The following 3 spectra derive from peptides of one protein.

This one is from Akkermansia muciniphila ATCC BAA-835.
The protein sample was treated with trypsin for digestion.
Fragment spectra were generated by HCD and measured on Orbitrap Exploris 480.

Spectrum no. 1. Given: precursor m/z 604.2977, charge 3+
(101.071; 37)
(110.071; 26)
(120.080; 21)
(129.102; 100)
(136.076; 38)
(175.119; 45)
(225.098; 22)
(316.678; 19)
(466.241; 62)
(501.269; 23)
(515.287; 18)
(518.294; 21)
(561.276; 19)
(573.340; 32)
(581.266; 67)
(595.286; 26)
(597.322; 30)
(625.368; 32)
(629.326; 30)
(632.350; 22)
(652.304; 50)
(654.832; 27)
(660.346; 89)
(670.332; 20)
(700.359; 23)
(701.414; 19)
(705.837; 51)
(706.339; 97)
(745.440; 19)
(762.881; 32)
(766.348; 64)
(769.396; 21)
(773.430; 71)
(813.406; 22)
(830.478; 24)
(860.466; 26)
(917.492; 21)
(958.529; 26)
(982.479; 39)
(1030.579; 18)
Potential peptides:
* AFRDAVLSGQNADGSFR 0.99
Explained peaks: 660.346 [b6], 773.430 [b7], 581.266 [y5], 766.348 [y7], 466.241 [y4], 652.304 [y6], 175.119 [y1], 101.071 [imm Q], 860.466 [b8], 632.350 [a6], 120.080 [imm F], 917.492 [b9], 561.276 [b5], 745.440 [a7]
Further peaks fit a co-eluting peptide: KAATEQASTICDYAQEKGEVIR [z=4] - 501.269 [b5], 629.326 [b6], 700.359 [b7], 830.478 [y7], 958.529 [y8]

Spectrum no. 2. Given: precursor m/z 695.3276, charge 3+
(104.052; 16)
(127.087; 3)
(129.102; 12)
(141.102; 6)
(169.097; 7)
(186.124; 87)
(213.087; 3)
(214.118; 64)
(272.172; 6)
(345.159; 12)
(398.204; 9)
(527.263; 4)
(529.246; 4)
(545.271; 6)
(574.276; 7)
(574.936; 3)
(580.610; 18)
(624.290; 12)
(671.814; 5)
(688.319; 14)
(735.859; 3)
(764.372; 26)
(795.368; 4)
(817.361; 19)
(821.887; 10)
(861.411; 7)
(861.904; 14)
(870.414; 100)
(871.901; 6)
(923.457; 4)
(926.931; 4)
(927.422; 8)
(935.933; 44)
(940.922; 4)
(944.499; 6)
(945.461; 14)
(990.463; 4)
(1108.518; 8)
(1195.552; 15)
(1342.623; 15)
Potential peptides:
* NVMPDGKFSYKENGNMPR 0.99
Explained peaks: 870.414 [y15 2+], 186.124 [a2], 214.118 [b2], 935.933 [y16 2+], 764.372 [y13 2+], 817.361 [y7], 580.610 [y15 3+], 104.052 [imm M], 1195.552 [y10], 1342.623 [y11], 861.904 [y15-NH3 2+], 688.319 [y6], 945.461 [y8], 345.159 [b3], 624.290 [y16 3+], 821.887 [y14 2+], 398.204 [internal-PDGK], 927.422 [y16-NH3 2+], 1108.518 [y9], 861.411 [y15-H2O 2+], 574.276 [y5], 272.172 [y2], 545.271 [internal-PDGKF], 671.814 [y11 2+], 926.931 [y16-H2O 2+], 213.087 [internal-PD], 735.859 [y12 2+]

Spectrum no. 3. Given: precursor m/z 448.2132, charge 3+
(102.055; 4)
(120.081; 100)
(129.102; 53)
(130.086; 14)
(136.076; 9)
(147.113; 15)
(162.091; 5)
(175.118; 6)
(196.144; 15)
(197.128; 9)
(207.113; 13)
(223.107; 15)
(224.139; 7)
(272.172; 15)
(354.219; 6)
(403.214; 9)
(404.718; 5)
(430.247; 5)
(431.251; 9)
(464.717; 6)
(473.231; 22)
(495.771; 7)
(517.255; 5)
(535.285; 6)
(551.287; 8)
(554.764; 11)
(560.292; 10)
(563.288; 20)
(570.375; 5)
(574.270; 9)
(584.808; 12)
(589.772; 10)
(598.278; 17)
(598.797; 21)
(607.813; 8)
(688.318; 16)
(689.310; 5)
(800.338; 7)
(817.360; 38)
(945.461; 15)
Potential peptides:
* FSYKENGNMPR 0.99
Explained peaks: 120.081 [imm F], 817.360 [y7], 473.231 [y8 2+], 598.278 [y10 2+], 688.318 [y6], 945.461 [y8], 272.172 [y2], 207.113 [a2], 554.764 [y9 2+], 589.772 [y10-NH3 2+], 574.270 [y5], 136.076 [imm Y], 403.214 [y3], 800.338 [y7-NH3], 175.118 [y1], 464.717 [y8-NH3 2+], 517.255 [y4], 102.055 [imm E]

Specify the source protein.
Terpene cyclase/mutase family protein (Amuc_1123, B2UR64).

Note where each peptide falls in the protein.
NVMPDGKFSYKENGNMPR (348-365), FSYKENGNMPR (355-365), AFRDAVLSGQNADGSFR (440-456).

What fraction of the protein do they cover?
Coverage 7% (35/500 residues).